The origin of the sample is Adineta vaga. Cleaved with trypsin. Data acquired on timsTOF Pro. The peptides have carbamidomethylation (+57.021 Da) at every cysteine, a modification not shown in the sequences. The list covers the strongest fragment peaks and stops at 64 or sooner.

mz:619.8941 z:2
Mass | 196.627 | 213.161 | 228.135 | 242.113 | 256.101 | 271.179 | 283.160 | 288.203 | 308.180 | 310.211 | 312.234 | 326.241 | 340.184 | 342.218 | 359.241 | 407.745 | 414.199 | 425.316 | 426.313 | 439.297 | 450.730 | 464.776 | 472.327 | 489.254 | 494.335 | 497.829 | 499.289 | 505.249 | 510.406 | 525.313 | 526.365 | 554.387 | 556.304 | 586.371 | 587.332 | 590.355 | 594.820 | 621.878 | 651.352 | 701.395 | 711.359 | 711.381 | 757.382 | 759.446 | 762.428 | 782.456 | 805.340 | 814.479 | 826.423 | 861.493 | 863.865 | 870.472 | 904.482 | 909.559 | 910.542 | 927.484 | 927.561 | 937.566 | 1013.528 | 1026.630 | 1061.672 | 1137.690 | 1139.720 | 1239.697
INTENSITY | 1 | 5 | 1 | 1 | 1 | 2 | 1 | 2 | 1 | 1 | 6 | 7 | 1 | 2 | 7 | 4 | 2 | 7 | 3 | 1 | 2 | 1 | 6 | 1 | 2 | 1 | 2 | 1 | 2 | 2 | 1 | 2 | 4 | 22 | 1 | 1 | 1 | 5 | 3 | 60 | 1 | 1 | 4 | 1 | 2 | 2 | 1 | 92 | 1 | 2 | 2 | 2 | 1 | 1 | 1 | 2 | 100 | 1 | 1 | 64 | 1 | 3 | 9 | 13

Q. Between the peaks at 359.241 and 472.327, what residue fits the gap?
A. Observed 113.086, residue mass 113.084, matched to leucine or isoleucine (L/I).

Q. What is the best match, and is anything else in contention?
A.
1. VLVLLDNLAIR, 99%

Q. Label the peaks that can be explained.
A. b2 (213.161), internal NL (228.135), y2-NH3 (271.179), y2 (288.203), b3 (312.234), y3-NH3 (342.218), y3 (359.241), y7^2+ (407.745), internal DNLA (414.199), b4 (425.316), y4 (472.327), y5 (586.371), y6 (701.395), y7 (814.479), y8-H2O (909.559), y8-NH3 (910.542), y8 (927.561), y9 (1026.630), y10 (1139.720)